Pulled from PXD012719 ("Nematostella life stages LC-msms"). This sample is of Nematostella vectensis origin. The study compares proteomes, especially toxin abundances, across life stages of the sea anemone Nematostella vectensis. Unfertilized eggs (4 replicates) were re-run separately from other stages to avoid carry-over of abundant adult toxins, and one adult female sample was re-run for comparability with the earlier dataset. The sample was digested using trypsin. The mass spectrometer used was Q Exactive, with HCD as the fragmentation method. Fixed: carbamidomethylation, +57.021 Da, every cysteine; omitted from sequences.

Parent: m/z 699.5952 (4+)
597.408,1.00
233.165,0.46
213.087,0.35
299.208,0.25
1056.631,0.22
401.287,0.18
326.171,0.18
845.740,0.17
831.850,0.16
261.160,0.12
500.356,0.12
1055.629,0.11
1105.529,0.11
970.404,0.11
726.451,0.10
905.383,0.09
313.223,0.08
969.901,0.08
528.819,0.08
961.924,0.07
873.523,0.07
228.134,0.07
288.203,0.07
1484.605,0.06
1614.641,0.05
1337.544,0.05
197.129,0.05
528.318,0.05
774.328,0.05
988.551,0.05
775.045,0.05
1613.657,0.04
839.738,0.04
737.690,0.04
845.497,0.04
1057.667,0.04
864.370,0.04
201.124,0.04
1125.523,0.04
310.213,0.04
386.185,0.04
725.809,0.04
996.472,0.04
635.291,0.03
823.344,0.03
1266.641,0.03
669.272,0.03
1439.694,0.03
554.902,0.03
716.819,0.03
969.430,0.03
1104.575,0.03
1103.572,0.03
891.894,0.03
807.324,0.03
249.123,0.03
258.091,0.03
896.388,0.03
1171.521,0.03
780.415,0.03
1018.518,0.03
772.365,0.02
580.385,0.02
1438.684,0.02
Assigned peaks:
| m/z | ion |
|---|---|
| 197.129 | int(PV) |
| 213.087 | int(PD) |
| 233.165 | a2 |
| 258.091 | int(PC) |
| 261.160 | b2 |
| 288.203 | y2 |
| 299.208 | y5^2 |
| 310.213 | int(PVL) |
| 326.171 | int(LPD) |
| 386.185 | int(PCK) |
| 401.287 | y3 |
| 500.356 | y4 |
| 580.385 | y5-NH3 |
| 597.408 | y5 |
| 726.451 | y6 |
| 772.365 | int(PCKEEK) |
| 775.045 | y19^3 |
| 845.740 | y21^3 |
| 873.523 | y7 |
| 961.924 | b16^2 |
| 988.551 | y8 |
| 1103.572 | y9 |
| 1104.575 | y9+i |
| 1105.529 | y18^2 |
| 1266.641 | y10 |
| 1438.684 | y12 |
| 1439.694 | y12+i |
Matches:
1. FLPDLPCKEEKGDYDDFEPVLLR (0.99)
Elemental formula: C127H191N29O40S
Monoisotopic mass: 2794.3524 Da
Error: -0.2 ppm
Intensity explained: 65%
Backbone bonds with an ion: 13 of 22
Precursor neutral mass: 2794.352 Da
Order not fixed by the main ion series: F1-L2, P3-D4, P6-K11, G12-D13, L22-R23